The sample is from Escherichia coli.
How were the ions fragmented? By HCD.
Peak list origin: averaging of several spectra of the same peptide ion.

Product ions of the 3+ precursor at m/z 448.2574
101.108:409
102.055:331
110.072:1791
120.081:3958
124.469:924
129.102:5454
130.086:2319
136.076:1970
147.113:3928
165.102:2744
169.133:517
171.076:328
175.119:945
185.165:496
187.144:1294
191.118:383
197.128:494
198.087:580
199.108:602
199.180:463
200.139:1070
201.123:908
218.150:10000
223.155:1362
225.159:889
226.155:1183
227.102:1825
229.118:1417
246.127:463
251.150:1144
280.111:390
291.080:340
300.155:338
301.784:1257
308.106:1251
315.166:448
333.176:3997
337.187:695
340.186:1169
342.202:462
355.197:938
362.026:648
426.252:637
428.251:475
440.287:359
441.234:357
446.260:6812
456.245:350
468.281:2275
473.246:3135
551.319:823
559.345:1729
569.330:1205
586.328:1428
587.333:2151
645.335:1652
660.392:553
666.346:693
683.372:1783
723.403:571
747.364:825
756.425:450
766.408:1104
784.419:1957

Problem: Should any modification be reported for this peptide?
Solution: Modifications to report: none.

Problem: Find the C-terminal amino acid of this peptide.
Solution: It is lysine (K).

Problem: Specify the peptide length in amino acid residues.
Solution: 12 residues in total.

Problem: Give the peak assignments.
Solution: 101.108 (a1), 102.055 (imm(E)), 129.102 (y1-18), 130.086 (y1-17), 147.113 (y1), 199.108 (int PE-28), 200.139 (y2-18), 201.123 (y2-17), 218.150 (y2), 226.155 (b2), 227.102 (int PE), 229.118 (int ID), 300.155 (int IDA), 315.166 (y3-18), 333.176 (y3), 337.187 (b3-18), 340.186 (int PEI), 342.202 (int IID), 355.197 (b3), 428.251 (y4-18), 440.287 (a4), 441.234 (int PEIT), 446.260 (y4), 468.281 (b4), 551.319 (b5-18), 559.345 (y5), 569.330 (b5), 660.392 (y6), 666.346 (b6-17), 683.372 (b6), 756.425 (y7-18), 766.408 (b7-18), 784.419 (b7)

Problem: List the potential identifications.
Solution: KPEITNTIIDAK
Assignment confidence: 0.99

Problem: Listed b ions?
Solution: b2, b3, b4, b5, b6 and b7.

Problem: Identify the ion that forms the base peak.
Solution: m/z 218.150 is y2: the last 2 residues (AK), charge 1+.

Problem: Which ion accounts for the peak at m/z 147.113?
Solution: That's y1 at m/z 147.113, in other words the last residue (K), charge 1+.